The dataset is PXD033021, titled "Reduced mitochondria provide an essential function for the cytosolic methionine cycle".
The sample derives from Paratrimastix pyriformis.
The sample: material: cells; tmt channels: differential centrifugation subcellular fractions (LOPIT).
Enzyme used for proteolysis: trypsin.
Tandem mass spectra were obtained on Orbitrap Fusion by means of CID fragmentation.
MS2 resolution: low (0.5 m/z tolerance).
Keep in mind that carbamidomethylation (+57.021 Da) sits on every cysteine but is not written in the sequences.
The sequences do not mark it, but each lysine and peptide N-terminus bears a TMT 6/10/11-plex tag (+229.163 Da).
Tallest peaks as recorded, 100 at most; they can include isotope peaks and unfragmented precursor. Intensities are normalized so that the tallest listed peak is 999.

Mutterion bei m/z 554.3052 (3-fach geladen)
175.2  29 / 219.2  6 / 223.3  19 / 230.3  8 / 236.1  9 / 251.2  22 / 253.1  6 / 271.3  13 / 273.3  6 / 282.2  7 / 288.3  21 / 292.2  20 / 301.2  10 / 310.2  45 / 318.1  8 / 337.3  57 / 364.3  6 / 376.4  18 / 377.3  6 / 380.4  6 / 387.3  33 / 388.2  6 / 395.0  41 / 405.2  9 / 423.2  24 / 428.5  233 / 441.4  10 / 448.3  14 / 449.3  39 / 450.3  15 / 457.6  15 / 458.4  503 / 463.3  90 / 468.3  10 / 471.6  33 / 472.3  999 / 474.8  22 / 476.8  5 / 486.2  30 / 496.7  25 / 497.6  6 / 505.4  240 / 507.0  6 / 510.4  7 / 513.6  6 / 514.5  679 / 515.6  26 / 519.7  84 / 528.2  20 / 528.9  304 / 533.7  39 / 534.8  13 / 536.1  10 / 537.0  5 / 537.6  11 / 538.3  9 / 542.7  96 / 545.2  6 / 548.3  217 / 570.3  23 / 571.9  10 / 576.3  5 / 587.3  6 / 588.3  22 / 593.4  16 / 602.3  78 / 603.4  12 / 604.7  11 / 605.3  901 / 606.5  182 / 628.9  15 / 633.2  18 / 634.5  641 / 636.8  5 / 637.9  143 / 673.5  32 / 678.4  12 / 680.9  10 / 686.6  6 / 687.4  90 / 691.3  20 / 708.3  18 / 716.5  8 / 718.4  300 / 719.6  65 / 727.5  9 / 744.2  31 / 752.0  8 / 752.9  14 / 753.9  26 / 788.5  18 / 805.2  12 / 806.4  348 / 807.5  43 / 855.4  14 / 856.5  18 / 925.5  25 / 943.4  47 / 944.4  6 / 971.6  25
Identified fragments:
mz,ion
175.2,y1
288.3,y2
387.3,y3
458.4,y4
605.3,y5
718.4,y6
428.5,y7^2
514.5,y9^2
634.5,b4
806.4,b6
943.4,b7
472.3,b7^2
528.9,b8^2
602.3,b9^2
637.9,b10^2
687.4,b11^2
505.4,y9-H2O^2
463.3,b7-H2O^2
519.7,b8-H2O^2
548.3,p-H2O^3
388.2,y3 iso1
606.5,y5 iso1
719.6,y6 iso1
807.5,b6 iso1
944.4,b7 iso1
Candidates:
1. AFADGDHIFAVIR (high, 99%)
Mass error: +0.1 ppm
Share of listed intensity explained: 83%
Bonds covered: 8 of 12
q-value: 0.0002
Protein's organism: Paratrimastix pyriformis
Observed mass: 1659.894 Da
Order not fixed by the main ion series: A1-D4, G5-D6